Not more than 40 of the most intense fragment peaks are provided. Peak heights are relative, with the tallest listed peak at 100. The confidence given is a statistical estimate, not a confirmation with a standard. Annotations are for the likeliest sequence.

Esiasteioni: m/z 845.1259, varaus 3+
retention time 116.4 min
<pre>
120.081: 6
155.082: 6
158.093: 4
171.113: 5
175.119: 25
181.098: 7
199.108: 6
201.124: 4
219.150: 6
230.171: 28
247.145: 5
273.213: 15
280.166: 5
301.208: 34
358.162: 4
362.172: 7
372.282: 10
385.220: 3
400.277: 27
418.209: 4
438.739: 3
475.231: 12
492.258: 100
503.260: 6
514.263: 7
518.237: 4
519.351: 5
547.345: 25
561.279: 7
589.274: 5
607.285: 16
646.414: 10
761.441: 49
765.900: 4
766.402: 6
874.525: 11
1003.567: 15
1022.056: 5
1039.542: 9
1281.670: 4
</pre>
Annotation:
  175.119 y1
  492.258 y4
  607.285 y5
  438.739 y7^2
  503.260 y8^2
  765.900 y13^2
  301.208 b1
  400.277 b2
  547.345 b3
  646.414 b4
  761.441 b5
  874.525 b6
  1003.567 b7
  158.093 y1-NH3
  418.209 y3-NH3
  475.231 y4-NH3
  273.213 a1
  372.282 a2
  519.351 a3
  155.082 GP internal
  171.113 PT-CO internal
  181.098 PT-H2O internal
  199.108 PT internal
  201.124 TV internal
  219.150 VF-CO internal
  247.145 VF internal
  358.162 DLE internal
  362.172 FVD internal
  385.220 IRN(deam) internal
  514.263 DEIR internal
  120.081 Imm-F
  230.171 tag ion
  766.402 y13^2+i
Putative peptide: (tmt)-AVFVDLEPTVIDEIRN(deam)GPYR (confidence 90%)
Mods: a TMT 6/10/11-plex tag on the N-terminus and deamidation on N16
Calculated monoisotopic mass: 2532.3427 Da
Error: +5.2 ppm
Share of listed intensity explained: 92%
Species: Mus musculus
Precursor neutral mass: 2532.356 Da
Order taken from the database: P8-D12, I14-R15, G17-Y19

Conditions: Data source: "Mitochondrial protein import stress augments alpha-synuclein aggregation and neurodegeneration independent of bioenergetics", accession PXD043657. The sample originates from Mus musculus. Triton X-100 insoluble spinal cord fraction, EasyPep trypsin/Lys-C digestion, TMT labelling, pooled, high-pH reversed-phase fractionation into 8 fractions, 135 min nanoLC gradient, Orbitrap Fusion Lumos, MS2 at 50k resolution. Conditions of this sample: material: spinal cord, Triton X-100 insoluble fraction; extract: 0.5% Triton X-100 insoluble fraction. Peptides were produced with trypsin as the protease. Data acquired on Orbitrap Fusion Lumos.